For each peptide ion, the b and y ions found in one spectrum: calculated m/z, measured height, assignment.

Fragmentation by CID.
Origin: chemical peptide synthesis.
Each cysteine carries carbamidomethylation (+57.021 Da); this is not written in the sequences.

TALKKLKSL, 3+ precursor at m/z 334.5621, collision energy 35
132.102 1 y1
173.092 11 b2
174.118 1 y3²⁺
207.639 1 b4²⁺
219.134 2 y2
230.660 3 y4²⁺
271.687 1 b5²⁺
286.176 3 b3
294.708 3 y5²⁺
347.229 2 y3
358.755 5 y6²⁺
392.276 12 b7²⁺
414.271 1 b4
415.297 100 y7²⁺
435.792 17 b8²⁺
450.816 30 y8²⁺
460.313 4 y4
542.366 1 b5
588.408 4 y5
655.450 1 b6
716.503 1 y6
783.545 1 b7

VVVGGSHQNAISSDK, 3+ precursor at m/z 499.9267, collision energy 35
147.113 1 y1
175.090 1 y3²⁺
199.144 7 b2
262.140 1 y2
275.148 1 y5²⁺
298.213 1 b3
349.172 1 y3
355.234 1 b4
367.688 1 y7²⁺
382.706 1 b8²⁺
412.255 1 b5
431.717 1 y8²⁺
436.204 1 y4
439.728 1 b9²⁺
475.246 2 b10²⁺
500.246 1 y9²⁺
531.788 1 b11²⁺
543.762 1 y10²⁺
549.288 1 y5
572.273 2 y11²⁺
575.304 1 b12²⁺
600.784 14 y12²⁺
618.820 1 b13²⁺
620.325 1 y6
636.346 1 b7
650.318 100 y13²⁺
676.334 1 b14²⁺
699.852 3 y14²⁺
734.368 1 y7
764.405 1 b8
862.427 1 y8
878.448 1 b9
949.485 1 b10

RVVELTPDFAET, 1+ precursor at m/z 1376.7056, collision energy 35
467.214 4 y4
484.288 5 b4
597.372 2 b5
679.293 1 y6
698.420 3 b6
780.341 1 y7
795.472 1 b7
893.425 16 y8
910.499 100 b8
1022.468 1 y9
1057.568 3 b9
1121.536 1 y10
1128.605 4 b10
1220.604 1 y11
1257.647 34 b11